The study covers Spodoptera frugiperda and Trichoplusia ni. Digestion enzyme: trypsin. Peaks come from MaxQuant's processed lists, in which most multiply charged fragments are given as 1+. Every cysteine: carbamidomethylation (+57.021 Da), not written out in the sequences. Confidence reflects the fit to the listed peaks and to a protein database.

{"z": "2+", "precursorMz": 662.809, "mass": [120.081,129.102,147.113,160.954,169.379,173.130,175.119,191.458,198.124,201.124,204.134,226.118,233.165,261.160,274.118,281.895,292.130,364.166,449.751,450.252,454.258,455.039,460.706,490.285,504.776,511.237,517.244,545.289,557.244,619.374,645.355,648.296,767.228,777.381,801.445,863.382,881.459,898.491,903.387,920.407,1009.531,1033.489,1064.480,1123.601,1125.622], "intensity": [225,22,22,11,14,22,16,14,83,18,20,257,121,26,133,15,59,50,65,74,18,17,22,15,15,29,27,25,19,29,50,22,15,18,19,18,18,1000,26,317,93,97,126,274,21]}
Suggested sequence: GSFLGTNHFCGK, probability 99%
Modified residues: only the fixed ones
Explained intensity: 30%
Bonds covered: 8 of 11
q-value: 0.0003
Measured neutral mass: 1323.603 Da
Stretches of unproven order: G1-F3, T6-N7
Assignments:
m/z 147.11: y1
m/z 204.13: y2
m/z 364.17: y3
m/z 511.24: y4
m/z 648.30: y5
m/z 863.38: y7
m/z 920.41: y8
m/z 460.71: y8^2
m/z 1033.49: y9
m/z 517.24: y9^2
m/z 292.13: b3
m/z 129.10: y1-H2O
m/z 903.39: y8-NH3
m/z 274.12: b3-H2O
m/z 120.08: Imm-F